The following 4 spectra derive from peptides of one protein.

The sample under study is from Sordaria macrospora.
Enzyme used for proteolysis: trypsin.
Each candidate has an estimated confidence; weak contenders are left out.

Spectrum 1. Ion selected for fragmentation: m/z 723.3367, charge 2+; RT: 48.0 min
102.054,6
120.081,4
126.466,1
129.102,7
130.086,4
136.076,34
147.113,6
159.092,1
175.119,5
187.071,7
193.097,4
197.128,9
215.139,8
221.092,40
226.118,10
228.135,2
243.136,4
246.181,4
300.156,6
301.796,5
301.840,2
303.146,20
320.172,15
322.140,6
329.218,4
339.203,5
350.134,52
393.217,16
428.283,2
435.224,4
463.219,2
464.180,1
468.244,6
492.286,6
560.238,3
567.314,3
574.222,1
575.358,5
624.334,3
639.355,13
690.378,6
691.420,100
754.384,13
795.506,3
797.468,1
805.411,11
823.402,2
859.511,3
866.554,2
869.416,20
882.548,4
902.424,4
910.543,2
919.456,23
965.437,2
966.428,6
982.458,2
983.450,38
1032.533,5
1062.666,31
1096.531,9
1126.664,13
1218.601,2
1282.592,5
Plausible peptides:
  YGEINN[+0.9840]DFVM[+15.9949]VK 98%
Interpreted peaks: 102.054 [immonium E], 120.081 [immonium F], 129.102 [y1-H2O], 130.086 [y1-NH3], 136.076 [immonium Y], 147.113 [y1], 187.071 [internal GE], 193.097 [a2], 221.092 [b2], 228.135 [internal IN], 246.181 [y2], 300.156 [internal GEI], 322.140 [a3], 329.218 [y3-CH4SO], 350.134 [b3], 393.217 [y3], 428.283 [y4-CH4SO], 435.224 [a4], 463.219 [b4], 492.286 [y4], 560.238 [b5-NH3], 575.358 [y5-CH4SO], 639.355 [y5], 690.378 [y6-CH4SO], 754.384 [y6], 805.411 [y7-CH4SO], 869.416 [y7], 919.456 [y8-CH4SO], 965.437 [y8-H2O], 966.428 [y8-NH3], 983.450 [y8], 1032.533 [y9-CH4SO], 1096.531 [y9], 1218.601 [y11-CH4SO], 1282.592 [y11]

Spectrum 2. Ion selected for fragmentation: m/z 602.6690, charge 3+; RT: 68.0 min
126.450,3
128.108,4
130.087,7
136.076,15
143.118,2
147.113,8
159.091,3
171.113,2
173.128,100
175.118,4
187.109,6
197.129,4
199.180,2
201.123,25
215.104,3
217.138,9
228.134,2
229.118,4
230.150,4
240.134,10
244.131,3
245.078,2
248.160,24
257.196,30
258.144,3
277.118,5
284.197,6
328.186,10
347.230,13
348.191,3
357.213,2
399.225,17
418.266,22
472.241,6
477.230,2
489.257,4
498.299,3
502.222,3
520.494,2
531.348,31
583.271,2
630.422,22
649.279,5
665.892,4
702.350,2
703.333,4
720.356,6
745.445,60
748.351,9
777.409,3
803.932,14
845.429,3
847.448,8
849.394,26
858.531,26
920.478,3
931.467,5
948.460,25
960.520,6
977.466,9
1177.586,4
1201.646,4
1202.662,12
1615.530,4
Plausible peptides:
  SIFEKDEVIDVIAVTK 99%
Interpreted peaks: 130.087 [y1-NH3], 143.118 [internal AV-CO], 147.113 [y1], 171.113 [internal AV], 173.128 [a2], 187.109 [internal DV-CO], 201.123 [b2], 215.104 [internal DV], 229.118 [internal EV], 230.150 [y2-H2O], 240.134 [internal EK-H2O], 244.131 [internal KD], 245.078 [internal DE], 248.160 [y2], 258.144 [internal EK], 277.118 [internal FE], 284.197 [internal VIA], 328.186 [internal VID], 347.230 [y3], 348.191 [b3], 399.225 [internal DVIA], 418.266 [y4], 472.241 [internal KDEV], 477.230 [b4], 531.348 [y5], 630.422 [y6], 702.350 [b6-H2O], 703.333 [b6-NH3], 720.356 [b6], 745.445 [y7], 849.394 [b7], 858.531 [y8], 920.478 [a8], 948.460 [b8]

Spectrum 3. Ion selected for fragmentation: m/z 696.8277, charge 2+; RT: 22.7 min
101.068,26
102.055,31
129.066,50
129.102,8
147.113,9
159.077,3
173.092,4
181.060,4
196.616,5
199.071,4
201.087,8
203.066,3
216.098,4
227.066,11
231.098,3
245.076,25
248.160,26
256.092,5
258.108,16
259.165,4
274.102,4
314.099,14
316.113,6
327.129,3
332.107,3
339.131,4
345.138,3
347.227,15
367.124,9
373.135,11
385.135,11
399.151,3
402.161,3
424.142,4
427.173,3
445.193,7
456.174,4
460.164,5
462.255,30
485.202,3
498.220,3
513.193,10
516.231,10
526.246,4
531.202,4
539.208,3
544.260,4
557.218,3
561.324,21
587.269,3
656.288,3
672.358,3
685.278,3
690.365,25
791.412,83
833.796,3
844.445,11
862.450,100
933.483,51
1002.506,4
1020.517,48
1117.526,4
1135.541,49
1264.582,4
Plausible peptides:
  GAEDSAATEVDVTK 99%
Interpreted peaks: 102.055 [immonium E], 129.066 [b2], 129.102 [y1-H2O], 147.113 [y1], 159.077 [internal SA], 173.092 [internal AT], 201.087 [internal AE], 203.066 [internal DS], 227.066 [internal ED-H2O], 231.098 [internal TE], 245.076 [internal ED], 248.160 [y2], 256.092 [internal DSA-H2O], 258.108 [b3], 274.102 [internal DSA], 314.099 [internal EDS-H2O], 316.113 [internal AED], 332.107 [internal EDS], 345.138 [a4], 347.227 [y3], 373.135 [b4], 445.193 [internal TEVD], 460.164 [b5], 462.255 [y4], 513.193 [b6-H2O], 531.202 [b6], 561.324 [y5], 672.358 [y6-H2O], 685.278 [b8-H2O], 690.365 [y6], 791.412 [y7], 844.445 [y8-H2O], 862.450 [y8], 933.483 [y9], 1002.506 [y10-H2O], 1020.517 [y10], 1117.526 [y11-H2O], 1135.541 [y11], 1264.582 [y12]

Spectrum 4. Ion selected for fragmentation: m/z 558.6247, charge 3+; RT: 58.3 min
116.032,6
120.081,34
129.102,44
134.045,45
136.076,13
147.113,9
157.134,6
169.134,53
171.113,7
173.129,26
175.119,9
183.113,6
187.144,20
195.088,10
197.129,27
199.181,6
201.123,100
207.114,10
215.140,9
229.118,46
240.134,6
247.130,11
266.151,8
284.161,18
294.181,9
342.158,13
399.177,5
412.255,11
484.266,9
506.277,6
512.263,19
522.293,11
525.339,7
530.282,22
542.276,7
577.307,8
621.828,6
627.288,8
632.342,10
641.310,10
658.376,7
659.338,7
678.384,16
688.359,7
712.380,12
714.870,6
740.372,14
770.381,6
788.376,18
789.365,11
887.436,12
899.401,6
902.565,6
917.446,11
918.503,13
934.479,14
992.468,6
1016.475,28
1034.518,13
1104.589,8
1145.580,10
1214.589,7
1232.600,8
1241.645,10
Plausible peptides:
  VEFGHGLFEKPVSID 99%
Interpreted peaks: 116.032 [y1-H2O], 120.081 [immonium F], 134.045 [y1], 169.134 [internal PV-CO], 171.113 [internal GL], 195.088 [internal GH], 197.129 [internal PV], 201.123 [a2], 229.118 [b2], 247.130 [y2], 266.151 [internal PVS-H2O], 284.161 [internal PVS], 342.158 [internal FGH], 399.177 [internal FGHG], 412.255 [internal KPVS], 512.263 [y5-H2O], 530.282 [y5], 627.288 [b6], 658.376 [y6], 712.380 [a7], 714.870 [y13-NH3 2+], 740.372 [b7], 770.381 [y7-NH3], 887.436 [b8], 917.446 [y8-NH3], 934.479 [y8], 1016.475 [b9], 1104.589 [y10], 1241.645 [b11]

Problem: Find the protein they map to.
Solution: Large ribosomal subunit protein uL3 (SMACR_04198, A0A8S8ZHN6).

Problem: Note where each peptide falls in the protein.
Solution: VEFGHGLFEKPVSID (193-207), SIFEKDEVIDVIAVTK (208-223), GAEDSAATEVDVTK (290-303), YGEINNDFVMVK (315-326).

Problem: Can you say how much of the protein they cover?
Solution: The covered part amounts to 57 of 392 residues (15%).